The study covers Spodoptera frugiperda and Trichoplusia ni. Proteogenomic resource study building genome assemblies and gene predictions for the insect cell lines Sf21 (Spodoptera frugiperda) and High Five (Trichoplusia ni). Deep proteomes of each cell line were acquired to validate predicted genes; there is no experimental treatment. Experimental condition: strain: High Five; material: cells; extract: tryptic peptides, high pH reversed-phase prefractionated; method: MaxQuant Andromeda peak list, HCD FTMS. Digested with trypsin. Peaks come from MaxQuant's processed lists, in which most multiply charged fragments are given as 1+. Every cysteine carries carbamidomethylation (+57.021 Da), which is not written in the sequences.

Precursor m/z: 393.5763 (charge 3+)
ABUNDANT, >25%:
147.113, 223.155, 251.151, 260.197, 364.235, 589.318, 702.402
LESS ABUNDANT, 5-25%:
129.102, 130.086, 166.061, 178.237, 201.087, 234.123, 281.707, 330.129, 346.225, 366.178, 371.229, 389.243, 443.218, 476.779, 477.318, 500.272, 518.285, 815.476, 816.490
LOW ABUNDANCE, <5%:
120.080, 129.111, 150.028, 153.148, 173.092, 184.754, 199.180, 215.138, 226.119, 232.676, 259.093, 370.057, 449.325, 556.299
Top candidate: LIHILAEELK, probability 99%
PTMs: none | Formula: C55H95N13O15 | Calculated mass: 1177.7071 Da | Matched intensity: 82% | From protein: Protein FAM98A (LOC113505056, A0A7E5WRW4) | Protein's organism: Trichoplusia ni
Ions assigned: 147.113 y1 +K | 260.197 y2 +L | 389.243 y3 +E | 518.285 y4 +E | 589.318 y5 +A | 702.402 y6 +L | 815.476 y7 +I | 476.779 y8(2+) +H | 364.235 b3 +LIH | 477.318 b4 +I | 129.102 y1-18 | 130.086 y1-17 | 371.229 y3-18 | 500.272 y4-18 | 346.225 b3-18 | 199.180 a2 | 449.325 a4 | 173.092 internal AE-28 | 201.087 internal AE | 223.155 internal IH-28 | 251.151 internal IH | 259.093 internal EE | 330.129 internal AEE